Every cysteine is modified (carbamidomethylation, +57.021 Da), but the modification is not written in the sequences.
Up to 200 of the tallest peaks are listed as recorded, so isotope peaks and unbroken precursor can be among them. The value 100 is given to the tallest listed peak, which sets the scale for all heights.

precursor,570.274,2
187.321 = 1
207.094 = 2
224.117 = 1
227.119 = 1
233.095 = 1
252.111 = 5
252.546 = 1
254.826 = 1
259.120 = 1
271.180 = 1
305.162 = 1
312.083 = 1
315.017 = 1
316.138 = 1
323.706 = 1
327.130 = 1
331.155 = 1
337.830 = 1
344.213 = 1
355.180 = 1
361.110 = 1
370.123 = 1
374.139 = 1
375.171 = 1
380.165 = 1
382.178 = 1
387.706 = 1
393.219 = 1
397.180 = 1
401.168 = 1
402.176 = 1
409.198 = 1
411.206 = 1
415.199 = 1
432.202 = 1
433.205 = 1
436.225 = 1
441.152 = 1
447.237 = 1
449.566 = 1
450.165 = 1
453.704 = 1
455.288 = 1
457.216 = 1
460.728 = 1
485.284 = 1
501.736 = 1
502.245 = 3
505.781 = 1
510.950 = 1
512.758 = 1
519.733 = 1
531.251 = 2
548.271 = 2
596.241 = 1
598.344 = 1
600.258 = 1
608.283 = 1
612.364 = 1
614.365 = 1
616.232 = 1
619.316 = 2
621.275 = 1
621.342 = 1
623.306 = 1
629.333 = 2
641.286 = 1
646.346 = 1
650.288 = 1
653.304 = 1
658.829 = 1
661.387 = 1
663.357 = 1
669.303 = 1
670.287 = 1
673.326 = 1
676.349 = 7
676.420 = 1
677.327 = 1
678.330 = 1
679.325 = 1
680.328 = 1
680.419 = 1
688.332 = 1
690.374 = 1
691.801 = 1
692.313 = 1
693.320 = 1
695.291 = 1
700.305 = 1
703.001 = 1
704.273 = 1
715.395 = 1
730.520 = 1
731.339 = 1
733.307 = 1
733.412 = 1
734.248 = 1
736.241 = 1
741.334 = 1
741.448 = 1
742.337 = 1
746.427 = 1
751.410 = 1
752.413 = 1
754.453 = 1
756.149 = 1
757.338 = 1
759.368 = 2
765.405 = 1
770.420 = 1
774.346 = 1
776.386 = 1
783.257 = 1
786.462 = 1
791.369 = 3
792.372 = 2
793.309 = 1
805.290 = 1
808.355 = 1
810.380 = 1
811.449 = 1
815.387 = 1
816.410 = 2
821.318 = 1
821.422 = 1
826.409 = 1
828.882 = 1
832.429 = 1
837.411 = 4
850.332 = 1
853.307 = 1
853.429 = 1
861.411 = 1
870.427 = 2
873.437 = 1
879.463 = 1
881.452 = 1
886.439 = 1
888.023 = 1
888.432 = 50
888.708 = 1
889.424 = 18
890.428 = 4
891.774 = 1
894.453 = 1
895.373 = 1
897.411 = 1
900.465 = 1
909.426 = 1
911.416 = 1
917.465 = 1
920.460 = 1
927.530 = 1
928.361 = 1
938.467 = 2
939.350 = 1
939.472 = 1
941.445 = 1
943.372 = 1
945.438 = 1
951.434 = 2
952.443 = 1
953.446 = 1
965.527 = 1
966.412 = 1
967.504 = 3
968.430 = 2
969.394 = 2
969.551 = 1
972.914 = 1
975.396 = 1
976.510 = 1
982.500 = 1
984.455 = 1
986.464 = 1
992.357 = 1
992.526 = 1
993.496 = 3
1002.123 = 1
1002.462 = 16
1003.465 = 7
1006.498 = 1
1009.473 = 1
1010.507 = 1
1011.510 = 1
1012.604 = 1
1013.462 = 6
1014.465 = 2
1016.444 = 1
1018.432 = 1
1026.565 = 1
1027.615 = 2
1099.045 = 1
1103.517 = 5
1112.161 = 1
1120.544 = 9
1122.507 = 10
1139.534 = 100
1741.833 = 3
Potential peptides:
#1 HNPDMIQER: good
Modifications: none; Intensity explained: 52%
Fragment matches: precursor (1139.53); y7 (888.43); y8 (1002.46); y8 isotope (1003.47); y5 (676.35); b2 (252.11); y6 (791.37); y7-H2O (870.43); y6 isotope (792.37); y6-NH3 (774.35); y8 2+ (501.74); b3-H2O (331.16); y8-H2O (984.46); PDMI internal (457.22); a2 (224.12); NPD internal (327.13); y3-NH3 (415.20)

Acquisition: Sample species: Phytophthora nicotianae. Experimental condition: material: zoospore flagella membrane fraction; time: zoospore stage; medium: V8 liquid medium, then 2% water agar for 7 days, zoospores released in water; extract: membrane-enriched (Mem-PER), SDS-PAGE gel band in-gel tryptic digest. The digest was prepared with trypsin. Spectrometer: timsTOF Pro.